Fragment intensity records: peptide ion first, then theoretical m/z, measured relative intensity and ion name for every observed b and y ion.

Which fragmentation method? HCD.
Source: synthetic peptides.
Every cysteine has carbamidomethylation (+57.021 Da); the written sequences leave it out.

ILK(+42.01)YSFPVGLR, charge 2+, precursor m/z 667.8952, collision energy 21
Peak: 175.119 / 40 = y1;
Peak: 227.175 / 140 = b2;
Peak: 288.203 / 10 = y2;
Peak: 345.224 / 70 = y3;
Peak: 397.281 / 769 = b3;
Peak: 444.293 / 10 = y4;
Peak: 541.346 / 330 = y5;
Peak: 554.811 / 999 = y9²⁺;
Peak: 560.344 / 180 = b4;
Peak: 611.353 / 250 = y10²⁺;
Peak: 647.376 / 70 = b5;
Peak: 688.414 / 190 = y6;
Peak: 775.446 / 490 = y7;
Peak: 794.445 / 100 = b6;
Peak: 938.509 / 789 = y8;
Peak: 990.566 / 20 = b8;
Peak: 1108.615 / 260 = y9;
Peak: 1160.671 / 20 = b10;
Peak: 1221.699 / 10 = y10

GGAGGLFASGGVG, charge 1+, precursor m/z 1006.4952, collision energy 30
Peak: 186.087 / 110 = b3;
Peak: 300.130 / 490 = b5;
Peak: 376.183 / 320 = y5;
Peak: 413.214 / 999 = b6;
Peak: 560.283 / 679 = b7;
Peak: 594.288 / 430 = y7;
Peak: 631.320 / 519 = b8;
Peak: 718.352 / 420 = b9;
Peak: 775.373 / 270 = b10;
Peak: 832.395 / 240 = b11;
Peak: 931.463 / 370 = b12

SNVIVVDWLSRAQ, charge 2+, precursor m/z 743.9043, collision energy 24
Peak: 147.076 / 270 = y1;
Peak: 202.082 / 460 = b2;
Peak: 218.114 / 370 = y2;
Peak: 301.151 / 999 = b3;
Peak: 374.215 / 240 = y3;
Peak: 414.235 / 609 = b4;
Peak: 461.247 / 460 = y4;
Peak: 513.303 / 509 = b5;
Peak: 537.291 / 10 = y9²⁺;
Peak: 574.331 / 240 = y5;
Peak: 593.833 / 30 = y10²⁺;
Peak: 612.372 / 180 = b6;
Peak: 635.351 / 40 = b11²⁺;
Peak: 643.367 / 20 = y11²⁺;
Peak: 670.870 / 40 = b12²⁺;
Peak: 727.398 / 60 = b7;
Peak: 760.410 / 240 = y6;
Peak: 875.437 / 519 = y7;
Peak: 913.478 / 80 = b8;
Peak: 974.505 / 679 = y8;
Peak: 1026.562 / 90 = b9;
Peak: 1073.574 / 599 = y9;
Peak: 1113.594 / 40 = b10;
Peak: 1186.658 / 280 = y10;
Peak: 1269.695 / 220 = b11;
Peak: 1285.726 / 30 = y11;
Peak: 1340.732 / 170 = b12

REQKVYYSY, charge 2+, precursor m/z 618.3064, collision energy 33
Peak: 182.081 / 490 = y1;
Peak: 269.113 / 959 = y2;
Peak: 271.656 / 30 = b4²⁺;
Peak: 286.151 / 90 = b2;
Peak: 321.190 / 110 = b5²⁺;
Peak: 402.722 / 310 = b6²⁺;
Peak: 432.177 / 130 = y3;
Peak: 475.735 / 50 = y7²⁺;
Peak: 484.253 / 200 = b7²⁺;
Peak: 527.769 / 250 = b8²⁺;
Peak: 542.305 / 539 = b4;
Peak: 641.373 / 789 = b5;
Peak: 804.436 / 999 = b6;
Peak: 950.462 / 50 = y7;
Peak: 967.500 / 500 = b7;
Peak: 1054.532 / 100 = b8

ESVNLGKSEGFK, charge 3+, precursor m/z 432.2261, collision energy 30
Peak: 147.113 / 370 = y1;
Peak: 217.082 / 80 = b2;
Peak: 294.181 / 90 = y2;
Peak: 348.190 / 120 = y6²⁺;
Peak: 351.203 / 350 = y3;
Peak: 376.701 / 689 = y7²⁺;
Peak: 433.243 / 689 = y8²⁺;
Peak: 480.245 / 120 = y4;
Peak: 490.264 / 759 = y9²⁺;
Peak: 539.798 / 220 = y10²⁺;
Peak: 567.277 / 999 = y5;
Peak: 583.314 / 120 = y11²⁺;
Peak: 695.372 / 120 = y6;
Peak: 752.394 / 949 = y7;
Peak: 865.478 / 160 = y8;
Peak: 979.521 / 70 = y9

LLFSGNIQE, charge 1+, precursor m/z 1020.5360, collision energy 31
Peak: 227.175 / 766 = b2;
Peak: 276.119 / 666 = y2;
Peak: 374.244 / 411 = b3;
Peak: 632.340 / 999 = b6;
Peak: 745.424 / 577 = b7;
Peak: 794.368 / 355 = y7